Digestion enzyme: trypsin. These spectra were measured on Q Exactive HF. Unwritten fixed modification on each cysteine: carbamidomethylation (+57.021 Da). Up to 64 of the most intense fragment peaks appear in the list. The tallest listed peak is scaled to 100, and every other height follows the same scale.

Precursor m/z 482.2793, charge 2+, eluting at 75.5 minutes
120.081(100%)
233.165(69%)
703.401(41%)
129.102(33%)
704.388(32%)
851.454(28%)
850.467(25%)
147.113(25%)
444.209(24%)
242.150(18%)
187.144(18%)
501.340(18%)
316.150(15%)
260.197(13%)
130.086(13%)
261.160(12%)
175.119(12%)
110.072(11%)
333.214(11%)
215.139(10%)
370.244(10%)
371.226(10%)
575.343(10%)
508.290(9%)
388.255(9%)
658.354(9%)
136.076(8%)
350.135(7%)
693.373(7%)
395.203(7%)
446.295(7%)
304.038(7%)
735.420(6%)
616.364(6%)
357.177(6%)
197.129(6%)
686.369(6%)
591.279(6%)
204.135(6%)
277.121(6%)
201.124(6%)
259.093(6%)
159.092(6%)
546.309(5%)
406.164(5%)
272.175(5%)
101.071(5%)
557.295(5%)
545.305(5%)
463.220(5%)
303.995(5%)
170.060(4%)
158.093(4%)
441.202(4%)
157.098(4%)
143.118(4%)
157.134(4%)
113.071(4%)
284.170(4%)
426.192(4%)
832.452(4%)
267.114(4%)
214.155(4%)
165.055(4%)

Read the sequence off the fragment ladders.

Precursor at m/z 482.2793 and 2+, hence neutral mass 962.544 Da.

y fragments, read from the C-terminus, starting with one water and one proton (19.018):
y1 147.113: +128.095 = K
y2 260.197: +113.084 = L/I
y3 388.255: +128.058 = Q
y4 501.340: +113.085 = L/I
y5 616.364: +115.024 = D
y6 703.401: +87.037 = S
y7 850.467: +147.066 = F
From the last y ion to the intact peptide (MH+): 113.08 = L/I

b series, N-terminal residue first, counted from a proton (1.007):
b2 261.160: +260.153 = perhaps F + L/I (order unknown)
b4 463.220: +202.060 = perhaps A + M, or D + S (order unknown)

The assignment is IFSDIQIK, and calculation gives its mass as 962.544 Da. Note that the steps do not separate L from I.

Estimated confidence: 99%
Peak identities: 147.113 y1, 260.197 y2, 388.255 y3, 501.340 y4, 616.364 y5, 703.401 y6, 850.467 y7, 261.160 b2, 463.220 b4, 129.102 y1-H2O, 130.086 y1-NH3, 370.244 y3-H2O, 371.226 y3-NH3, 686.369 y6-NH3, 832.452 y7-H2O, 233.165 a2, 214.155 internal IQ-CO, 242.150 internal IQ, 316.150 internal SDI, 350.135 internal FSD, 357.177 internal DIQ, 444.209 internal SDIQ, 101.071 Q immonium, 120.081 F immonium